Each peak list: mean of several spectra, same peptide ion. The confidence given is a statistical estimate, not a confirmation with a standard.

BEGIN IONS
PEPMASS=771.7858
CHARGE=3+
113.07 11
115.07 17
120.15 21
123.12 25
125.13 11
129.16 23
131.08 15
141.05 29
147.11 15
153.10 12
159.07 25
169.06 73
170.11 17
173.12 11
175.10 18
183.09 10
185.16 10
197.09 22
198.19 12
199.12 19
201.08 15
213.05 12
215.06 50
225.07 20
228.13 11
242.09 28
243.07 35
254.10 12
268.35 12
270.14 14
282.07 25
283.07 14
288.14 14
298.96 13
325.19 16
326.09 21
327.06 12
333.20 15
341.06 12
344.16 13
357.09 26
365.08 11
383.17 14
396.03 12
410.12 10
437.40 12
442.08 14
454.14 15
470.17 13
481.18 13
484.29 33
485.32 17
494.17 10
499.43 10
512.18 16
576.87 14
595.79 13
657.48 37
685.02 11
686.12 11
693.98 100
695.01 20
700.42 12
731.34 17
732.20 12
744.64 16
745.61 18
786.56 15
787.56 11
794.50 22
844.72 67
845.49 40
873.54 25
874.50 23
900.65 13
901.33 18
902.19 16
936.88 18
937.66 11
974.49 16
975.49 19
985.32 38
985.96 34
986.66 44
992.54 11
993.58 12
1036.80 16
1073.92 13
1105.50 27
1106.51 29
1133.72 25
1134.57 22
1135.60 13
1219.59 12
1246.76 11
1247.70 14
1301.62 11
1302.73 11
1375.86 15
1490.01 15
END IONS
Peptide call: ELTPAITVLQ[+0.9840]LFLSSSKPVLR (prob. 99%)
Intensity explained: 26%
Ion assignments: 120.15 = imm(F) | 175.10 = y1 | 215.06 = a2 | 243.07 = b2 | 288.14 = y2 | 344.16 = b3 | 437.40 = y8++ | 484.29 = y4 | 657.48 = y18+++ | 786.56 = y7 | 794.50 = y14++ | 844.72 = y15++ | 873.54 = y8 | 985.32 = y18++ | 986.66 = y9 | 1133.72 = y10 | 1134.57 = y10 iso1 | 1246.76 = y11 | 1375.86 = y12

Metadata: Species of origin: Zea mays. Note that fragmentation was by HCD. Fragment tolerance: 0.5 m/z.